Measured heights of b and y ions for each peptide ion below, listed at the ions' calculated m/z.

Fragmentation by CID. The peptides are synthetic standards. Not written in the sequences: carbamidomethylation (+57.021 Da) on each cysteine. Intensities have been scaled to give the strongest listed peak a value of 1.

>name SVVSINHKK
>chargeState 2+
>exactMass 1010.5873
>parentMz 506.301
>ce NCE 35
Product m/z,intensity,Ion
413.251,1.00,y7^2
726.426,0.75,y6
825.494,0.59,y7
865.489,0.41,b8
187.108,0.35,b2
526.310,0.22,y4
639.394,0.16,y5
286.176,0.13,b3
462.785,0.09,y8^2
737.394,0.09,b7
275.208,0.07,y2
363.716,0.07,y6^2
412.267,0.07,y3
486.292,0.06,b5
373.208,0.04,b4
147.113,0.03,y1
369.201,0.03,b7^2
433.248,0.03,b8^2
600.335,0.03,b6
320.200,0.01,y5^2

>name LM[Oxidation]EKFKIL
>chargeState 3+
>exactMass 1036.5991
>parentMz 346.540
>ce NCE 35
Product m/z,intensity,Ion
462.765,1.00,y7^2
453.760,0.25,b7^2
261.127,0.14,b2
389.247,0.13,y6^2
132.102,0.08,y1
390.169,0.08,b3
397.217,0.08,b6^2
520.349,0.07,y4
324.726,0.05,y5^2
245.186,0.03,y2
373.281,0.03,y3
259.636,0.02,b4^2
518.264,0.02,b4
333.170,0.01,b5^2

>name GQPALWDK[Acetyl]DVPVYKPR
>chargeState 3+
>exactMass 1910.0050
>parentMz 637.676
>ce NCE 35
Product m/z,intensity,Ion
863.470,1.00,y14^2
722.883,0.05,y11^2
429.763,0.03,y7^2
779.425,0.03,y12^2
186.087,0.02,b2
629.843,0.02,y10^2
814.943,0.02,y13^2
380.229,0.01,y6^2
467.261,0.01,b5

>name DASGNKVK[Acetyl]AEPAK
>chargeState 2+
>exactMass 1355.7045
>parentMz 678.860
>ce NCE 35
Product m/z,intensity,Ion
621.346,1.00,y12^2
315.203,0.65,y3
585.828,0.57,y11^2
1042.516,0.53,b10
784.456,0.48,y7
685.388,0.31,y6
515.282,0.23,y5
913.474,0.18,b9
542.311,0.17,y10^2
842.437,0.15,b8
912.551,0.15,y8
1210.606,0.12,b12
444.245,0.10,y4
1026.594,0.09,y9
1083.616,0.07,y10
513.801,0.06,y9^2
445.168,0.05,b5
573.263,0.05,b6
672.331,0.05,b7
218.150,0.04,y2
456.779,0.04,y8^2
1170.648,0.04,y11
274.103,0.02,b3
570.288,0.02,b11^2
521.762,0.01,b10^2

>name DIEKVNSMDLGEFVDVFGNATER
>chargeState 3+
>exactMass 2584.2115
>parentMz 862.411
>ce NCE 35
Product m/z,intensity,Ion
647.311,1.00,y6
794.379,0.84,y7
969.961,0.54,b17^2
1008.474,0.52,y9
896.427,0.44,b16^2
834.897,0.40,y15^2
789.379,0.39,b14^2
590.289,0.36,y5
846.893,0.27,b15^2
893.448,0.24,y8
777.383,0.19,y14^2
998.472,0.19,b18^2
1141.536,0.19,b21^2
1091.012,0.18,b20^2
405.209,0.17,y3
1107.543,0.17,y10
1206.057,0.14,b22^2
699.367,0.13,b6
786.399,0.13,b7
476.246,0.12,y4
739.845,0.12,b13^2
1145.551,0.12,b10
917.440,0.11,b8
666.311,0.10,b12^2
1331.615,0.10,b12
585.324,0.08,b5
692.331,0.08,y12^2
1032.467,0.08,b9
573.279,0.07,b10^2
900.417,0.07,y16^2
943.933,0.07,y17^2
1000.955,0.07,y18^2
1055.494,0.07,b19^2
1254.611,0.07,y11
304.162,0.06,y2
601.790,0.06,b11^2
720.841,0.06,y13^2
1179.057,0.06,y21^2
1202.572,0.06,b11
447.227,0.05,y8^2
486.256,0.05,b4
627.809,0.05,y11^2
358.161,0.04,b3
1050.489,0.04,y19^2
1114.536,0.04,y20^2
459.223,0.03,b8^2
504.741,0.03,y9^2
516.737,0.03,b9^2
350.187,0.02,b6^2
397.693,0.02,y7^2
554.275,0.02,y10^2
1235.600,0.02,y22^2
1383.654,0.02,y12
1478.683,0.02,b13
1577.752,0.02,b14
324.159,0.01,y6^2
393.703,0.01,b7^2

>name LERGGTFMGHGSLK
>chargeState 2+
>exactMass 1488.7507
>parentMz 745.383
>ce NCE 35
Product m/z,intensity,Ion
672.330,1.00,b13^2
615.788,0.95,b12^2
624.319,0.64,y12^2
1086.515,0.55,b10
572.272,0.50,b11^2
892.435,0.40,b8
598.331,0.38,y6
404.250,0.34,y4
949.456,0.34,b9
1091.530,0.27,y11
729.371,0.24,y7
541.309,0.19,y5
1143.536,0.18,b11
761.394,0.15,b7
399.235,0.14,b3
543.761,0.14,b10^2
688.841,0.14,y13^2
876.440,0.11,y8
1230.568,0.11,b12
1343.652,0.11,b13
347.229,0.09,y3
614.326,0.09,b6
456.257,0.05,b4
513.278,0.05,b5
517.758,0.05,y10^2
977.487,0.05,y9
1247.631,0.05,y12
381.201,0.04,b7^2
1034.509,0.04,y10
243.134,0.02,b2
260.197,0.02,y2
365.189,0.02,y7^2
475.232,0.02,b9^2
489.247,0.02,y9^2
446.721,0.01,b8^2
546.269,0.01,y11^2

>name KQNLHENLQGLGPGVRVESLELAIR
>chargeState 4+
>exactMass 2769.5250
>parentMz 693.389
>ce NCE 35
Product m/z,intensity,Ion
833.486,1.00,y16^2
748.433,0.76,y14^2
719.922,0.41,y13^2
897.515,0.39,y17^2
804.975,0.19,y15^2
881.484,0.16,y24^3
489.262,0.14,b8^2
553.291,0.14,b9^2
666.855,0.13,b12^2
638.344,0.12,b11^2
763.089,0.12,y21^3
432.720,0.09,b7^2
593.351,0.09,y10^2
954.057,0.08,y18^2
581.802,0.07,b10^2
621.347,0.07,b5
1011.079,0.07,y19^2
671.396,0.06,y12^2
838.798,0.06,y23^3
472.324,0.05,y4
801.483,0.05,y7
657.357,0.04,b18^3
750.389,0.04,b6
767.077,0.04,b21^3
864.432,0.04,b7
977.516,0.04,b8
480.284,0.03,y13^3
598.679,0.03,y17^3
601.367,0.03,y5
636.374,0.03,y18^3
828.450,0.03,b23^3
1075.600,0.03,y20^2
375.698,0.02,b6^2
484.288,0.02,b4
674.388,0.02,y19^3
793.426,0.02,b15^2
866.145,0.02,b24^3
871.476,0.02,b16^2
930.525,0.02,y8
288.203,0.01,y2
311.177,0.01,b5^2
425.898,0.01,b11^3
536.986,0.01,y15^3
555.993,0.01,y16^3
642.885,0.01,y11^2
717.402,0.01,y20^3
743.892,0.01,b14^2

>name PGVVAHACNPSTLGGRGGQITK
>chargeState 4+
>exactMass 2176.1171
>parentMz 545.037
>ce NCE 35
Product m/z,intensity,Ion
694.029,1.00,y21^3
636.357,0.38,y13^2
675.022,0.36,y20^3
641.999,0.33,y19^3
808.912,0.23,y16^2
525.600,0.18,b16^3
773.394,0.17,y15^2
693.378,0.14,y14^2
677.678,0.13,b21^3
608.976,0.12,y18^3
585.297,0.11,y17^3
424.255,0.10,b5
453.716,0.09,b9^2
908.947,0.09,b19^2
587.831,0.08,y12^2
652.824,0.08,b13^2
281.161,0.07,b6^2
493.791,0.07,y10^2
502.243,0.07,b10^2
606.301,0.07,b19^3
515.932,0.06,y15^3
437.249,0.05,y9^2
462.588,0.05,y14^3
561.314,0.05,b6
759.447,0.05,y7
877.442,0.05,y17^2
396.695,0.04,b8^2
408.738,0.04,y8^2
489.303,0.04,y4
632.352,0.04,b7
643.995,0.04,b20^3
254.150,0.03,b3
316.679,0.03,b7^2
353.218,0.03,b4
539.611,0.03,y16^3
596.282,0.03,b12^2
603.346,0.03,y6
709.846,0.03,b15^2
906.425,0.03,b9
248.160,0.02,y2
380.227,0.02,y7^2
563.614,0.02,b18^3
681.335,0.02,b14^2
816.469,0.02,y8
873.490,0.02,y9
965.489,0.02,b20^2
245.155,0.01,y4^2
361.245,0.01,y3
392.223,0.01,y12^3
792.382,0.01,b8
912.960,0.01,y18^2

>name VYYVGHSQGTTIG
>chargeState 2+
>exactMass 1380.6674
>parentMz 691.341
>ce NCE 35
Product m/z,intensity,Ion
653.825,1.00,b12^2
597.283,0.60,b11^2
1193.559,0.38,b11
1092.511,0.31,b10
934.442,0.29,b8
560.275,0.26,y11^2
857.411,0.24,y9
1119.543,0.17,y11
956.480,0.16,y10
426.202,0.14,b3
663.331,0.14,y7
525.271,0.10,b4
263.139,0.09,b2
290.171,0.09,y3
991.463,0.09,b9
448.240,0.07,y5
719.351,0.07,b6
391.219,0.05,y4
546.759,0.05,b10^2
576.299,0.05,y6
582.292,0.05,b5
641.807,0.05,y12^2
467.725,0.03,b8^2
800.390,0.03,y8
806.383,0.03,b7
360.179,0.02,b6^2

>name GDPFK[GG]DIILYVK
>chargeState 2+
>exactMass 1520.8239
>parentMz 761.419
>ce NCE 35
Product m/z,intensity,Ion
675.395,1.00,y10^2
732.909,0.09,y11^2
1113.594,0.08,b9
409.245,0.06,y3
522.329,0.06,y4
863.524,0.06,y7
1276.657,0.06,b10
659.315,0.05,b5
1000.510,0.05,b8
626.869,0.04,y9^2
635.413,0.03,y5
1105.662,0.03,y8
1375.726,0.03,b11
246.181,0.02,y2
417.177,0.02,b4
688.366,0.02,b11^2
748.497,0.02,y6
887.426,0.02,b7
638.832,0.01,b10^2

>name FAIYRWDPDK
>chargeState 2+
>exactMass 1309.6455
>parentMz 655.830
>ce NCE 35
Product m/z,intensity,Ion
952.468,1.00,b7
359.193,0.44,y3
1164.547,0.09,b9
546.777,0.04,y8^2
262.140,0.03,y2
979.463,0.03,y7
582.296,0.02,y9^2
837.441,0.02,b6
1092.547,0.02,y8
219.113,0.01,b2
490.235,0.01,y7^2
816.400,0.01,y6

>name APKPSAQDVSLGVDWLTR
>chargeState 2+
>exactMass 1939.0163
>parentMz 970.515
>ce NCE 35
Product m/z,intensity,Ion
886.471,1.00,y16^2
1643.839,0.79,y15
1145.631,0.35,y10
575.330,0.32,y4
1046.563,0.26,y9
1365.701,0.26,b14
822.423,0.18,y15^2
795.400,0.17,b8
846.447,0.17,y7
894.468,0.13,b9
1260.658,0.12,y11
690.357,0.11,y5
934.997,0.11,y17^2
1388.717,0.10,y12
776.394,0.08,b15^2
959.531,0.08,y8
1094.584,0.08,b11
1546.786,0.08,y14
1250.674,0.06,b13
1459.754,0.06,y13
552.314,0.05,b6
680.373,0.05,b7
1765.912,0.05,b17
297.192,0.04,b3
1771.934,0.04,y16
481.277,0.03,b5
547.796,0.03,b11^2
625.841,0.03,b13^2
730.381,0.03,y13^2
789.425,0.03,y6
1151.605,0.03,b12
576.306,0.02,b12^2
883.460,0.02,b17^2
981.500,0.02,b10
1551.780,0.02,b15
1664.864,0.02,b16
389.251,0.01,y3
523.785,0.01,y9^2
832.936,0.01,b16^2

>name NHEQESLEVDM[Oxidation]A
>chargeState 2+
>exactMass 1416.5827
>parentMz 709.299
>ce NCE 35
Product m/z,intensity,Ion
664.775,1.00,b11^2
1066.480,0.95,b9
967.412,0.83,b8
838.369,0.46,b7
352.117,0.40,y3
580.228,0.29,y5
451.186,0.28,y4
1181.507,0.23,b10
638.253,0.21,b5
591.257,0.20,b10^2
693.312,0.11,y6
780.344,0.10,y7
237.090,0.09,y2
725.285,0.08,b6
533.744,0.07,b9^2
509.210,0.05,b4
484.209,0.04,b8^2
652.277,0.04,y11^2
909.387,0.03,y8
252.109,0.02,b2
363.146,0.02,b6^2
381.152,0.02,b3
419.688,0.02,b7^2

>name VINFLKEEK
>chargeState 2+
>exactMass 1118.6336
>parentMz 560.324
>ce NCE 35
Product m/z,intensity,Ion
907.488,1.00,y7
844.493,0.60,b7
454.248,0.47,y7^2
510.790,0.36,y8^2
793.445,0.26,y6
276.155,0.21,y2
646.377,0.21,y5
533.293,0.19,y4
973.535,0.14,b8
474.271,0.13,b4
213.160,0.12,b2
327.203,0.09,b3
587.355,0.09,b5
405.198,0.08,y3
715.450,0.04,b6
1020.572,0.02,y8
358.229,0.01,b6^2
397.226,0.01,y6^2